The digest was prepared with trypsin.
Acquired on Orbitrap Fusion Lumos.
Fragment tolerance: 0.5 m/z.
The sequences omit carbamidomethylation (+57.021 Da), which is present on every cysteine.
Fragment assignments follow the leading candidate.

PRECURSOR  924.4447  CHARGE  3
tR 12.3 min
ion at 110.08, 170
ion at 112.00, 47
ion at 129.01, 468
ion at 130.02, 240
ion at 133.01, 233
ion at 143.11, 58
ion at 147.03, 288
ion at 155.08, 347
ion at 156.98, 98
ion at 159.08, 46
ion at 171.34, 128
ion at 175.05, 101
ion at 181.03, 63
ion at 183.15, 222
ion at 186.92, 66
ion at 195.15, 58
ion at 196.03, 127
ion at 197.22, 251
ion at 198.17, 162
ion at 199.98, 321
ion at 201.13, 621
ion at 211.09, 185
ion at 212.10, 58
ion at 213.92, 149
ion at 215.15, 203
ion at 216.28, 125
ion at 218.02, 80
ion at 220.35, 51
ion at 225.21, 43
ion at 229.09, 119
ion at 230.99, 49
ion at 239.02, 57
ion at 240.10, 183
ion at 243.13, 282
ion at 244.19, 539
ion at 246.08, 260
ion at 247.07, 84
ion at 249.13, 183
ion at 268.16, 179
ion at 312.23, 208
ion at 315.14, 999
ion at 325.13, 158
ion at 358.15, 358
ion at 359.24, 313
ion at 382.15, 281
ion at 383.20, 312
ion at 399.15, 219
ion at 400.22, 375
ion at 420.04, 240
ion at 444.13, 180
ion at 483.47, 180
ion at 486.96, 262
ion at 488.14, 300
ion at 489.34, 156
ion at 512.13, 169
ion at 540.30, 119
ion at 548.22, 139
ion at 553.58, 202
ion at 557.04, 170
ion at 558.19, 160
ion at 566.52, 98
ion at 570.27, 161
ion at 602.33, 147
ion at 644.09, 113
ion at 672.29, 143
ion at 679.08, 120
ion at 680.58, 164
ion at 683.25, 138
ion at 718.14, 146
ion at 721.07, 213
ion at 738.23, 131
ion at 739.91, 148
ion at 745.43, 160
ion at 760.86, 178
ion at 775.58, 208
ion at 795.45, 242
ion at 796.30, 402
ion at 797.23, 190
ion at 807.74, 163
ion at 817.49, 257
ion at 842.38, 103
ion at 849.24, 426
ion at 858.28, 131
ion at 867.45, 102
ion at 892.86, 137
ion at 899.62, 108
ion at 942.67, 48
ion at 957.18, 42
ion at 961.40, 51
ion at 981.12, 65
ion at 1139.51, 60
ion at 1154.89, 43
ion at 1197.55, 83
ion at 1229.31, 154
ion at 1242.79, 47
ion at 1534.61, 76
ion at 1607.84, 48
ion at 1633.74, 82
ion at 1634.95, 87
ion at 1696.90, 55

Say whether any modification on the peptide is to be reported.
The answer is yes: oxidation on M14.

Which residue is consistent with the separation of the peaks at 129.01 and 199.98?
Observed 70.97, residue mass 71.04, matched to alanine (A).

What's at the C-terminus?
It is lysine (K).

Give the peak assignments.
  147.03 y1
  246.08 y2
  359.24 y3
  795.45 y7
  1139.51 y10
  570.27 y10++
  1696.90 y15
  849.24 y15++
  566.52 y15+++
  899.62 y16++
  1229.31 y22++
  858.28 y23+++
  129.01 b2
  199.98 b3
  315.14 b4
  229.09 y2-NH3
  112.00 b2-NH3
  110.08 Imm-H

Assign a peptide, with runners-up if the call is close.
#1 AGADIELGCSTPLM[Oxidation]EASQEGHLELVK: near certain, 99%